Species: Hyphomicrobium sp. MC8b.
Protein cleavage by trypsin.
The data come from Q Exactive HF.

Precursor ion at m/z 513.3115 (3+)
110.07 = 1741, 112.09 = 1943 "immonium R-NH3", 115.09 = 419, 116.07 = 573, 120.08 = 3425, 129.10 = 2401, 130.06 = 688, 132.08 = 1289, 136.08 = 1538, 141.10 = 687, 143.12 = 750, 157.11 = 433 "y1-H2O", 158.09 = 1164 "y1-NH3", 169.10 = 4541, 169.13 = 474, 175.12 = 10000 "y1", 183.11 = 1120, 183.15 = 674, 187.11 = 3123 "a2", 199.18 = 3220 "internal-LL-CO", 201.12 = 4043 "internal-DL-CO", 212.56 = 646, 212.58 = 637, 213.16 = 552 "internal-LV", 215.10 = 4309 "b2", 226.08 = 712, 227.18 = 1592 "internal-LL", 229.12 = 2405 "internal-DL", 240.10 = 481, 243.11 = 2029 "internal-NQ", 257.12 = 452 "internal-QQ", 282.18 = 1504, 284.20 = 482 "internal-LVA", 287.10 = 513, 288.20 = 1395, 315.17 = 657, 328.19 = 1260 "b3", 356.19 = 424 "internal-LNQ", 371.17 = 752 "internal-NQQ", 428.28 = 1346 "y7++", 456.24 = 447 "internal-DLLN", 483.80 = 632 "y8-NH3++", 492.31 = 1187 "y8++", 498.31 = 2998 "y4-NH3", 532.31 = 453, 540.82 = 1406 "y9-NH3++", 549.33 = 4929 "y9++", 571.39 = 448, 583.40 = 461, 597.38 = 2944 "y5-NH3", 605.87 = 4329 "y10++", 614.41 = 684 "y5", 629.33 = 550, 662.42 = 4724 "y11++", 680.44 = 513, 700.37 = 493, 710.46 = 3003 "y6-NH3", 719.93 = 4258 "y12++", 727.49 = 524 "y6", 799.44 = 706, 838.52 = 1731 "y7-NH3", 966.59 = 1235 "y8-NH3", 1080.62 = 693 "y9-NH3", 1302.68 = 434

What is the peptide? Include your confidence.
VDLLNQQLVALRR, probability 0.99